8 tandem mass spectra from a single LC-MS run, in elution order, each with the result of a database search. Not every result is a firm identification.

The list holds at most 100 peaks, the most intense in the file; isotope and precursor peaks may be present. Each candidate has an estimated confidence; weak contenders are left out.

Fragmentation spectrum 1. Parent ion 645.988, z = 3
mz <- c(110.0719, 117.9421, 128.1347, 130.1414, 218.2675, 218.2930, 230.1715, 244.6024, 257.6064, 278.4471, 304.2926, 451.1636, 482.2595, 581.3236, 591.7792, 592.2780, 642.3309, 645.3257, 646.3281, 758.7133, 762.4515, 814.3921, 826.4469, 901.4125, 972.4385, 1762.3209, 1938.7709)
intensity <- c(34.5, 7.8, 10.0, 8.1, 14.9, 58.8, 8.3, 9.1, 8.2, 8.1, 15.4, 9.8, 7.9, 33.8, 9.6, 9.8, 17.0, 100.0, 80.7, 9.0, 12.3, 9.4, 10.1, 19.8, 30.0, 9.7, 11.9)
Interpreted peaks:
- 642.3309: y6
- 814.3921: y8
- 901.4125: y9
- 972.4385: y10
- 826.4469: b5
- 482.2595: b6(2+)
- 762.4515: b5-CH4SO
- 110.0719: Imm-H
- 230.1715: tag ion
- 128.1347: reporter ion
- 130.1414: reporter ion
Match: (+229.16)-HVM(+15.99)NVHASGDASHTAR at M+1
Conf.: 0.90
Calculated monoisotopic mass: 1933.9380 Da
Bonds covered: 5 of 15
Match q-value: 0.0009

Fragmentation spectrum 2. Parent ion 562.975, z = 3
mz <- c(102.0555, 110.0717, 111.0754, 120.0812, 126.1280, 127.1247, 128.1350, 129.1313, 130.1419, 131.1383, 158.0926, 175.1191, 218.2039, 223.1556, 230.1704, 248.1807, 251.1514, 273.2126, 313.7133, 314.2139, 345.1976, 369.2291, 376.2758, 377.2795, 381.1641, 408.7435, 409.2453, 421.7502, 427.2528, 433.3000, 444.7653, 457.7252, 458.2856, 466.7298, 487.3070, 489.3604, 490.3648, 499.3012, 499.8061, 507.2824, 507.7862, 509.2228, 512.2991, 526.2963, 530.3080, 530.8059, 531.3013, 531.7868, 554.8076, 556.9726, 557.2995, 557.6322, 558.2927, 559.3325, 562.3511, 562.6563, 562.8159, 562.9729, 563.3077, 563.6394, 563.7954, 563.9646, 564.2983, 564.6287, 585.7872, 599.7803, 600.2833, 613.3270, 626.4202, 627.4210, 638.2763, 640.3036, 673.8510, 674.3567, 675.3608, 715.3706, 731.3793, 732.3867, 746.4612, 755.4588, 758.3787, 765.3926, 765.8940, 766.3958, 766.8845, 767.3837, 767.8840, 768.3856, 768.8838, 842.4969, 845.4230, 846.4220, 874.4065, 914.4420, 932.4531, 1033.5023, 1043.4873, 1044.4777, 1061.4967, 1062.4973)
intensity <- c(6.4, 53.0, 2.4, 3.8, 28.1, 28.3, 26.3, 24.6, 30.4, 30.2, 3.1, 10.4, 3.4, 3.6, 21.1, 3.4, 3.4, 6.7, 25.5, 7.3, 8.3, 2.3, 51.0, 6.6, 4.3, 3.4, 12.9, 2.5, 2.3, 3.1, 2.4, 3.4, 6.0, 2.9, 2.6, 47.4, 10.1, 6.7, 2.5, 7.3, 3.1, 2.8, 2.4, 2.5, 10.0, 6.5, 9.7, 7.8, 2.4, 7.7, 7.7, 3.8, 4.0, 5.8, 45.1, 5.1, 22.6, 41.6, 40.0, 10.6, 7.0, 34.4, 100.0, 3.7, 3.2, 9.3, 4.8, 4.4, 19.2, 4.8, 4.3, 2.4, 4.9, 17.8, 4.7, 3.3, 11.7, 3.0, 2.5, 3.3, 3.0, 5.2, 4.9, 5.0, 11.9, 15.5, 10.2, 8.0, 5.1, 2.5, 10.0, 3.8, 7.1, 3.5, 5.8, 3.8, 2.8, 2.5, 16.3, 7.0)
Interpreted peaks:
- 376.2758: y1
- 489.3604: y2
- 626.4202: y3
- 313.7133: y3(2+)
- 755.4588: y4
- 842.4969: y5
- 421.7502: y5(2+)
- 507.2824: y7(2+)
- 345.1976: b1
- 458.2856: b2
- 559.3325: b3
- 674.3567: b4
- 731.3793: b5
- 845.4230: b6
- 932.4531: b7
- 1061.4967: b8
- 599.7803: b9(2+)
- 369.2291: y4-H2O(2+)
- 914.4420: b7-H2O
- 1043.4873: b8-H2O
- 1044.4777: b8-NH3
- 1033.5023: a8
- 556.9726: prec-H2O(3+)
- 557.2995: prec-NH3(3+)
- 562.9729: prec(3+)
- 223.1556: int HL-CO
- 251.1514: int HL
- 102.0555: Imm-E
- 110.0717: Imm-H
- 230.1704: tag ion
- 126.1280: reporter ion
- 127.1247: reporter ion
- 128.1350: reporter ion
- 129.1313: reporter ion
- 130.1419: reporter ion
- 131.1383: reporter ion
- 111.0754: Imm-H 13C
- 314.2139: y3(2+) 13C
- 377.2795: y1 13C
- 490.3648: y2 13C
- 507.7862: y7(2+) 13C
- 557.6322: prec-NH3(3+) 13C
- 563.3077: prec(3+) 13C
- 563.6394: prec(3+) 13C2
- 600.2833: b9(2+) 13C
- 627.4210: y3 13C
- 675.3608: b4 13C
- 732.3867: b5 13C
- 846.4220: b6 13C
- 1062.4973: b8 13C
Match: (+229.16)-DITDGNSEHLK(+229.16)
Conf.: 0.99
Calculated monoisotopic mass: 1685.8990 Da
Bonds covered: 10 of 10
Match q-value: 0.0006

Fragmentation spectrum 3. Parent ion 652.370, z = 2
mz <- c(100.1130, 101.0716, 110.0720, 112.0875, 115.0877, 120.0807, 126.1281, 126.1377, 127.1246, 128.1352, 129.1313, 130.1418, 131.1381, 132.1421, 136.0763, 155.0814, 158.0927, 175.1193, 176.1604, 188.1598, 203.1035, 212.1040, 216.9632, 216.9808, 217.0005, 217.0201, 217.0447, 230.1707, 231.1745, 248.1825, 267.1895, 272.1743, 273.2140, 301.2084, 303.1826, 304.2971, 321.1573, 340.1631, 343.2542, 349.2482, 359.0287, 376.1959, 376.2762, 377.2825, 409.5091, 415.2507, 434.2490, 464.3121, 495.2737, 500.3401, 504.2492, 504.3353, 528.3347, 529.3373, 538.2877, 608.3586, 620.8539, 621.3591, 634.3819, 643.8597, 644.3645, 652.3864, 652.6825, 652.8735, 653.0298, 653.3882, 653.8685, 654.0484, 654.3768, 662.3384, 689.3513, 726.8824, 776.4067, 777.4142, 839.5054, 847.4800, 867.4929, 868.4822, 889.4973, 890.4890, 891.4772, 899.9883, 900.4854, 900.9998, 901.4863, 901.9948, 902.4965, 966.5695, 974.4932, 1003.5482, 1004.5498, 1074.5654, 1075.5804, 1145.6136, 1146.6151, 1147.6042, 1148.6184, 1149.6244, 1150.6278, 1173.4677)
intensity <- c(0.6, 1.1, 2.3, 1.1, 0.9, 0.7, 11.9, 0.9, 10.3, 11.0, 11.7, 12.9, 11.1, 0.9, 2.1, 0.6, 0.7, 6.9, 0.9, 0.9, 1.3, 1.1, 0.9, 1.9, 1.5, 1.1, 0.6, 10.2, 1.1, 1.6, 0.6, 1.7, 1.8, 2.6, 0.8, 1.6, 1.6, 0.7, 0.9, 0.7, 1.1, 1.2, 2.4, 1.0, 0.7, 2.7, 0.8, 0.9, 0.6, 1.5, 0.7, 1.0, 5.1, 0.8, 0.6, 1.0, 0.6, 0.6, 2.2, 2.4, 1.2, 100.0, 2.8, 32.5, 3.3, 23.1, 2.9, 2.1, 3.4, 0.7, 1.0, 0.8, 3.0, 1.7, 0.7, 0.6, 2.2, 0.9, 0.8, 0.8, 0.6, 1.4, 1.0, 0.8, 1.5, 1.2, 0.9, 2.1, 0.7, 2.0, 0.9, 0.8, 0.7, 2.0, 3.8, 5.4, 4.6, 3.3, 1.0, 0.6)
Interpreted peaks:
- 175.1193: y1
- 776.4067: y6
- 889.4973: y7
- 1003.5482: y8
- 301.2084: b1
- 415.2507: b2
- 528.3347: b3
- 867.4929: b6
- 966.5695: b7
- 158.0927: y1-NH3
- 321.1573: y2-NH3
- 662.3384: y5-NH3
- 608.3586: b4-NH3
- 273.2140: a1
- 500.3401: a3
- 643.8597: prec-NH3(2+)
- 340.1631: int PNQ
- 101.0716: Imm-Q
- 112.0875: Imm-R-NH3
- 136.0763: Imm-Y
- 230.1707: tag ion
- 126.1281: reporter ion
- 127.1246: reporter ion
- 128.1352: reporter ion
- 129.1313: reporter ion
- 130.1418: reporter ion
- 131.1381: reporter ion
- 132.1421: reporter ion 13C
- 231.1745: tag ion 13C
- 529.3373: b3 13C
- 644.3645: prec-NH3(2+) 13C
- 777.4142: y6 13C
- 1004.5498: y8 13C
Match: (+229.16)-ANLPNQVYR
Conf.: 0.99
Calculated monoisotopic mass: 1302.7247 Da
Bonds covered: 6 of 8
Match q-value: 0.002

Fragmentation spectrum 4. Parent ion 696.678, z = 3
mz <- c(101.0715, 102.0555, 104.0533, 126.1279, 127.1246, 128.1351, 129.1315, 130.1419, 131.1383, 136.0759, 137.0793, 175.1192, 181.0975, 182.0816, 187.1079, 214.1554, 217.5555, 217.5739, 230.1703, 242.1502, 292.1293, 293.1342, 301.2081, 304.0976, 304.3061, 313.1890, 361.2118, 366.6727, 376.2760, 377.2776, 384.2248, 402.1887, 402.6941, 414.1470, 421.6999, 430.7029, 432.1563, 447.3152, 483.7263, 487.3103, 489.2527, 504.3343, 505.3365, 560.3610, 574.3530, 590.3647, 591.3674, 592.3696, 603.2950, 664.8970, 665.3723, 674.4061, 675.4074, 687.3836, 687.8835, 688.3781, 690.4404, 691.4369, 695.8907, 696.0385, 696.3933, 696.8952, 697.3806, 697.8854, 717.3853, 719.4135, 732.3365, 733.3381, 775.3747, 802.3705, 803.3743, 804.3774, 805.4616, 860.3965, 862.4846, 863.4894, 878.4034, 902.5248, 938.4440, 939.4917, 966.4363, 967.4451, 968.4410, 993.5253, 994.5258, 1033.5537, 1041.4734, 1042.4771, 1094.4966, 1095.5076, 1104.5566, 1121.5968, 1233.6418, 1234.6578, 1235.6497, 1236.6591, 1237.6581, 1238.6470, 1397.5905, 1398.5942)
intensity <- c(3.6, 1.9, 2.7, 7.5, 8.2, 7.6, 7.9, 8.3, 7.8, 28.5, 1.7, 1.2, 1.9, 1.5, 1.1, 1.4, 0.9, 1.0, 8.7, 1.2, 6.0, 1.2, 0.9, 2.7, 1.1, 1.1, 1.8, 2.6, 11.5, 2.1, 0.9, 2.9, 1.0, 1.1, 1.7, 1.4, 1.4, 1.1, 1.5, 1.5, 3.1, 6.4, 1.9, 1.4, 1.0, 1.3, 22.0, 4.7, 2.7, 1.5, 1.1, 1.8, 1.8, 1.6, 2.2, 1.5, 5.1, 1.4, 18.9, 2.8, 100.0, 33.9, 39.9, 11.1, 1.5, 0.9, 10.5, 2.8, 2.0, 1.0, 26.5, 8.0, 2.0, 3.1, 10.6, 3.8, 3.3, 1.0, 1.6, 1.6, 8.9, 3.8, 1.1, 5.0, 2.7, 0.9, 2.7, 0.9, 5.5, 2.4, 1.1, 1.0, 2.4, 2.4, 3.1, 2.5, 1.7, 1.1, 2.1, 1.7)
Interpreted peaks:
- 376.2760: y1
- 504.3343: y2
- 591.3674: y3
- 690.4404: y4
- 805.4616: y5
- 862.4846: y6
- 993.5253: y7
- 489.2527: b3
- 603.2950: b4
- 732.3365: b5
- 803.3743: b6
- 966.4363: b7
- 1094.4966: b8
- 1397.5905: b11
- 487.3103: y2-NH3
- 1104.5566: y8-NH3
- 775.3747: a6
- 938.4440: a7
- 187.1079: int VS
- 292.1293: int YQ
- 304.0976: int MGD
- 432.1563: int QMGD
- 101.0715: Imm-Q
- 102.0555: Imm-E
- 104.0533: Imm-M
- 136.0759: Imm-Y
- 230.1703: tag ion
- 126.1279: reporter ion
- 127.1246: reporter ion
- 128.1351: reporter ion
- 129.1315: reporter ion
- 130.1419: reporter ion
- 131.1383: reporter ion
- 137.0793: Imm-Y 13C
- 293.1342: int YQ 13C
- 377.2776: y1 13C
- 505.3365: y2 13C
- 592.3696: y3 13C
- 733.3381: b5 13C
- 804.3774: b6 13C
- 863.4894: y6 13C
- 967.4451: b7 13C
- 968.4410: b7 13C2
- 994.5258: y7 13C
- 1095.5076: b8 13C
- 1398.5942: b11 13C
Match: (+229.16)-SGDNEAYQMGDVSQK(+229.16) at M+1
Conf.: 0.99
Calculated monoisotopic mass: 2086.0043 Da
Bonds covered: 12 of 14
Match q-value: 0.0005

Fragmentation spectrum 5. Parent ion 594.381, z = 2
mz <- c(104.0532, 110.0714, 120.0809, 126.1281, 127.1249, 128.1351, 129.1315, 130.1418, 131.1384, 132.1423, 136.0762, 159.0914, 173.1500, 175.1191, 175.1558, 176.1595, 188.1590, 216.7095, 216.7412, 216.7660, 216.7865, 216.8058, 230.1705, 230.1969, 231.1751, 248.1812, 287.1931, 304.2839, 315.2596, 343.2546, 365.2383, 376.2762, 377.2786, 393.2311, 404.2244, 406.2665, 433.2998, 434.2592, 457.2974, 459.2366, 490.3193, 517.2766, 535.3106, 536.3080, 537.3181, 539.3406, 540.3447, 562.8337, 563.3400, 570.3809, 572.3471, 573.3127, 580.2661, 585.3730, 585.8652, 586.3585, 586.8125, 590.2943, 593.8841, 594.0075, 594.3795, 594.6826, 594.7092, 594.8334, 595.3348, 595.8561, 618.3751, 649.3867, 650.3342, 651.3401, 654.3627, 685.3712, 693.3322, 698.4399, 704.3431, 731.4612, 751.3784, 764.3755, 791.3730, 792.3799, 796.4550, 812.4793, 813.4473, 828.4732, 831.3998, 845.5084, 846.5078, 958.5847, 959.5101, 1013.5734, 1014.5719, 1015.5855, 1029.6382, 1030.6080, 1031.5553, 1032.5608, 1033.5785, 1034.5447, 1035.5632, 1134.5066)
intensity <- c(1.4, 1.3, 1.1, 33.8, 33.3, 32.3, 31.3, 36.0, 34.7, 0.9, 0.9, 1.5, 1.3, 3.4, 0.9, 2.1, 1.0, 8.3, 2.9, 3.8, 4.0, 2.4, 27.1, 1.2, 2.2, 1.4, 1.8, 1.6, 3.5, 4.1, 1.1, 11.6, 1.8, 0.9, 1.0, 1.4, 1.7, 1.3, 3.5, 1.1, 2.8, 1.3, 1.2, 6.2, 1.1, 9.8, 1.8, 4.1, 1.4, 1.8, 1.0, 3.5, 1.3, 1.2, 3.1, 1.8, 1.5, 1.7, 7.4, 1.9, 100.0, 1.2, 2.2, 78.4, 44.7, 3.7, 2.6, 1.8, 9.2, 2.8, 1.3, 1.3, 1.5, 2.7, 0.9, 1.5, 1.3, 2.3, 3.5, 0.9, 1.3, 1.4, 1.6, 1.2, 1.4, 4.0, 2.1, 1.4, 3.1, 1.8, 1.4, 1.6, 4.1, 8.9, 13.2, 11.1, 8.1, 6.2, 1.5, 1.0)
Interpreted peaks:
- 376.2762: y1
- 433.2998: y2
- 490.3193: y3
- 618.3751: y4
- 731.4612: y5
- 845.5084: y6
- 343.2546: b1
- 457.2974: b2
- 570.3809: b3
- 698.4399: b4
- 812.4793: b6
- 828.4732: y6-NH3
- 315.2596: a1
- 585.3730: prec-H2O(2+)
- 585.8652: prec-NH3(2+)
- 594.3795: prec(2+)
- 230.1705: tag ion
- 126.1281: reporter ion
- 127.1249: reporter ion
- 128.1351: reporter ion
- 129.1315: reporter ion
- 130.1418: reporter ion
- 131.1384: reporter ion
- 132.1423: reporter ion 13C
- 231.1751: tag ion 13C
- 377.2786: y1 13C
- 846.5078: y6 13C
Match: (+229.16)-LNLQGGK(+229.16)
Conf.: 0.99
Calculated monoisotopic mass: 1186.7440 Da
Bonds covered: 6 of 6
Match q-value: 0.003

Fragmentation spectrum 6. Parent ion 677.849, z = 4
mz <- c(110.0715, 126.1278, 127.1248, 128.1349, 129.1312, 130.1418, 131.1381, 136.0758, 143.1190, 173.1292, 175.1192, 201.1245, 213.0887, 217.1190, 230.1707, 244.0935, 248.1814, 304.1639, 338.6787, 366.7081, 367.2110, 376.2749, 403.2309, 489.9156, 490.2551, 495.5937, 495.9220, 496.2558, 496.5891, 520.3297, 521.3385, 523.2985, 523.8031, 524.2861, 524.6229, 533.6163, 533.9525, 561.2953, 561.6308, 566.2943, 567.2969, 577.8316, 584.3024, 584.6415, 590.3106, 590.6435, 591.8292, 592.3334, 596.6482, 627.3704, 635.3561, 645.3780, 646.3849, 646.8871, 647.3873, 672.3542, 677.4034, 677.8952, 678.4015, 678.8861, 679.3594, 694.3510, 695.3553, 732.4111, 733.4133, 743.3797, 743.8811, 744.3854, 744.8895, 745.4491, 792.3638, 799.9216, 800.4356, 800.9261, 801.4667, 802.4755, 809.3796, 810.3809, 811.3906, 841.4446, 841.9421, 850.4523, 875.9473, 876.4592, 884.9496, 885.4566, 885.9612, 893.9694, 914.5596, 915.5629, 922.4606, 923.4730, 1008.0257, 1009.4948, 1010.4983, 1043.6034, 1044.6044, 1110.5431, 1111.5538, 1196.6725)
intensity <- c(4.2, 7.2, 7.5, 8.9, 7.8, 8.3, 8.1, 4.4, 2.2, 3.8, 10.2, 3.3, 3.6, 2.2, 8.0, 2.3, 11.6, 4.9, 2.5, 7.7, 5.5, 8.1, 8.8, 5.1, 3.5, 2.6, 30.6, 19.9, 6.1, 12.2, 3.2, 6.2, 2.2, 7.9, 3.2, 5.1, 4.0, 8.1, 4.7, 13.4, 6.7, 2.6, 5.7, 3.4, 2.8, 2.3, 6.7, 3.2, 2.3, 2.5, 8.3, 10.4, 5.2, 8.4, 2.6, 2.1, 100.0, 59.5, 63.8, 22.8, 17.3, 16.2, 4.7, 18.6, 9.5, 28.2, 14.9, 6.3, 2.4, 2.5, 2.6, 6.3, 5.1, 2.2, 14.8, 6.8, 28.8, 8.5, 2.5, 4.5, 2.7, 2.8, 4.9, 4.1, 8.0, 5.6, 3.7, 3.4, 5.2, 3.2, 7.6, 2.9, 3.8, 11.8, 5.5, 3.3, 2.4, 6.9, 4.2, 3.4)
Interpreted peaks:
- 376.2749: y1
- 520.3297: y3
- 635.3561: y4
- 732.4111: y5
- 366.7081: y5(2+)
- 645.3780: b4
- 801.4667: b6
- 914.5596: b7
- 1043.6034: b8
- 627.3704: b4-H2O
- 230.1707: tag ion
- 126.1278: reporter ion
- 127.1248: reporter ion
- 128.1349: reporter ion
- 129.1312: reporter ion
- 130.1418: reporter ion
- 131.1381: reporter ion
- 367.2110: y5(2+) 13C
- 646.3849: b4 13C
- 647.3873: b4 13C2
- 733.4133: y5 13C
- 802.4755: b6 13C
- 915.5629: b7 13C
- 1044.6044: b8 13C
Match: (+229.16)-VTNTVGIEQ(+0.98)TGETEATNPDGSK(+229.16) at M+1
Conf.: 0.45
Also possible: (+229.16)-VTNTVGIEQTGETEATNPDGSK(+229.16) at M+2 0.35; (+229.16)-VTNTVGIEQTGETEATN(+0.98)PDGSK(+229.16) at M+1 0.10
A deamidated peptide is hard to tell from a heavier isotope of the unmodified one.

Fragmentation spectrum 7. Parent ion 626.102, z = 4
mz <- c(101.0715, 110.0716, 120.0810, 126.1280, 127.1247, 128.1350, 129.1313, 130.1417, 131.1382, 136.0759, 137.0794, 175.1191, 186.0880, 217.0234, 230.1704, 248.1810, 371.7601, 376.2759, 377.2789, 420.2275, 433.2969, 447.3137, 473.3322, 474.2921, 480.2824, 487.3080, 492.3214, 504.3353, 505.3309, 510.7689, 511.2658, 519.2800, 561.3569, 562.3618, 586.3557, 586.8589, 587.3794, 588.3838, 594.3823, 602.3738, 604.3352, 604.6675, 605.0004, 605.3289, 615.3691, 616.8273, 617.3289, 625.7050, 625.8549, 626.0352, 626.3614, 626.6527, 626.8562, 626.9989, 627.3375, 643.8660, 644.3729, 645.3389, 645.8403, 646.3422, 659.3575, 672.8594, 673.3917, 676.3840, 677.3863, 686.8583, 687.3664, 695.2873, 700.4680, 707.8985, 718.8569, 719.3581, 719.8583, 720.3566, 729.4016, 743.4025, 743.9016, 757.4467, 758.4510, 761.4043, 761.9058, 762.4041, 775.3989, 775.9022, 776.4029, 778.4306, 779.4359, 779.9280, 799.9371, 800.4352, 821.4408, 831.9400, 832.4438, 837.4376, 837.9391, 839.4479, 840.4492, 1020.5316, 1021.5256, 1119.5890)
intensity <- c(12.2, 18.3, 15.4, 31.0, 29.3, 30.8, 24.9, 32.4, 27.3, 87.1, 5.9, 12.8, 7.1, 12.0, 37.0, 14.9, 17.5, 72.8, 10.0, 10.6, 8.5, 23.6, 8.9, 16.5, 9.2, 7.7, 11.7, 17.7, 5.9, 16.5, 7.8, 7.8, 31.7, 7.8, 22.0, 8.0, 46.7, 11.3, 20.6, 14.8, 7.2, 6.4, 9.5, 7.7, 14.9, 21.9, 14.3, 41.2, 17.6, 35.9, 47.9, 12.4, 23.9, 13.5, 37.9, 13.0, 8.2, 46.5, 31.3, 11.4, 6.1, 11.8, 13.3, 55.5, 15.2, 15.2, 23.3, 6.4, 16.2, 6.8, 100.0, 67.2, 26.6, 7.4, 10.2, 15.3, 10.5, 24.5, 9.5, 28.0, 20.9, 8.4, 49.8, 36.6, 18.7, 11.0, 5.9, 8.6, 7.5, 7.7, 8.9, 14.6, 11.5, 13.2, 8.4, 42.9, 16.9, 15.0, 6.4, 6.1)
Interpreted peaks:
- 175.1191: y1
- 371.7601: y4(2+)
- 248.1810: y4(3+)
- 586.3557: y8(2+)
- 643.8660: y9(2+)
- 707.8985: y10(2+)
- 779.9280: y12(2+)
- 837.4376: y13(2+)
- 474.2921: b2
- 587.3794: b3
- 700.4680: b4
- 101.0715: Imm-Q
- 230.1704: tag ion
- 126.1280: reporter ion
- 127.1247: reporter ion
- 128.1350: reporter ion
- 129.1313: reporter ion
- 130.1417: reporter ion
- 131.1382: reporter ion
- 586.8589: y8(2+) 13C
- 588.3838: b3 13C
- 644.3729: y9(2+) 13C
- 837.9391: y13(2+) 13C
Match: (+229.16)-MILIQDGSQN(+0.98)TNVDK(+229.16)PLR
Conf.: 0.90
Calculated monoisotopic mass: 2500.3725 Da
Bonds covered: 10 of 17
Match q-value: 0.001

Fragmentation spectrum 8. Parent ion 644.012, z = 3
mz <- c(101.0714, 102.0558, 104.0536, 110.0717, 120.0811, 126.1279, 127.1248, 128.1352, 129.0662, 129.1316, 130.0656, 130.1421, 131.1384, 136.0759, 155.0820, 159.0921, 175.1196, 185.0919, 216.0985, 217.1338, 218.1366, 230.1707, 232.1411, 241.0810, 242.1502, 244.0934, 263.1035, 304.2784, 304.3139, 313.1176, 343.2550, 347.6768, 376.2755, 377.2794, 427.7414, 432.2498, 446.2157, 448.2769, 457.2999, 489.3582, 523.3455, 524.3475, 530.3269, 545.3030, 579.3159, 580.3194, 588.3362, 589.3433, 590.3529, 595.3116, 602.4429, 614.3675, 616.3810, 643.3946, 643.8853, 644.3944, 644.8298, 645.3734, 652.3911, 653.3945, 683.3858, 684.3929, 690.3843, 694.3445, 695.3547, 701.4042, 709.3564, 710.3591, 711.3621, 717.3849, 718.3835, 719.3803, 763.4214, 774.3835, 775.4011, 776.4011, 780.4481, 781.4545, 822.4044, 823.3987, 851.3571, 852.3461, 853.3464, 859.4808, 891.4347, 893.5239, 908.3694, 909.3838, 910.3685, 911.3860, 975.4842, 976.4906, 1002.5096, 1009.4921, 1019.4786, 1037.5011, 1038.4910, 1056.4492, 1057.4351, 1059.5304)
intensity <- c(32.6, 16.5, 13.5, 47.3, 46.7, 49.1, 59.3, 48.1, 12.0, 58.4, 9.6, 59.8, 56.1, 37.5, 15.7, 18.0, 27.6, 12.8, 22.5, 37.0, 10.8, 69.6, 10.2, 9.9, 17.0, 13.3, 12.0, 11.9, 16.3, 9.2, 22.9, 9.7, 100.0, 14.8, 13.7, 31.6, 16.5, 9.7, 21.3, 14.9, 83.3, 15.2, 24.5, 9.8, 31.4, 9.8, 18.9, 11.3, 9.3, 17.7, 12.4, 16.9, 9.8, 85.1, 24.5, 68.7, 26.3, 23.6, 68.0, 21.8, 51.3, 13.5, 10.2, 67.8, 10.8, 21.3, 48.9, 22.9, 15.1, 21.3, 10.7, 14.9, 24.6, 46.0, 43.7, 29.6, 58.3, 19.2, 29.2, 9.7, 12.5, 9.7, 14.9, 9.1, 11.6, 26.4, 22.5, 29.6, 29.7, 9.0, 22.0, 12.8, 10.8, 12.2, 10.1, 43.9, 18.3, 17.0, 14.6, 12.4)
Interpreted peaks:
- 376.2755: y1
- 523.3455: y2
- 652.3911: y3
- 780.4481: y4
- 893.5239: y5
- 432.2498: b2
- 579.3159: b3
- 694.3445: b4
- 822.4044: b5
- 1037.5011: b7
- 763.4214: y4-NH3
- 891.4347: b6-H2O
- 1019.4786: b7-H2O
- 101.0714: Imm-Q
- 102.0558: Imm-E
- 104.0536: Imm-M
- 120.0811: Imm-F
- 230.1707: tag ion
- 126.1279: reporter ion
- 127.1248: reporter ion
- 128.1352: reporter ion
- 129.1316: reporter ion
- 130.1421: reporter ion
- 131.1384: reporter ion
- 377.2794: y1 13C
- 524.3475: y2 13C
- 580.3194: b3 13C
- 653.3945: y3 13C
- 781.4545: y4 13C
Match: (+229.16)-AMFDQSQIQEFK(+229.16)
Conf.: 0.99
Calculated monoisotopic mass: 1929.0072 Da
Bonds covered: 9 of 11
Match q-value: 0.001

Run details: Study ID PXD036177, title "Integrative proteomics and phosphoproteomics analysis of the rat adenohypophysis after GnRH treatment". The sample comes from Rattus norvegicus. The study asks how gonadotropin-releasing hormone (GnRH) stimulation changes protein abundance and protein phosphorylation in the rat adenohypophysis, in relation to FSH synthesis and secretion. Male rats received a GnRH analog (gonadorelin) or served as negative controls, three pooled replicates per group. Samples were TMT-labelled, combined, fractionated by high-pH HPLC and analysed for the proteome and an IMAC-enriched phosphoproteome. Sample conditions: material: adenohypophysis; multiplexed conditions: negative control and GnRH (gonadorelin) treated. Proteins were subjected to digestion with trypsin. Instrument: Q Exactive HF (fragmentation by HCD).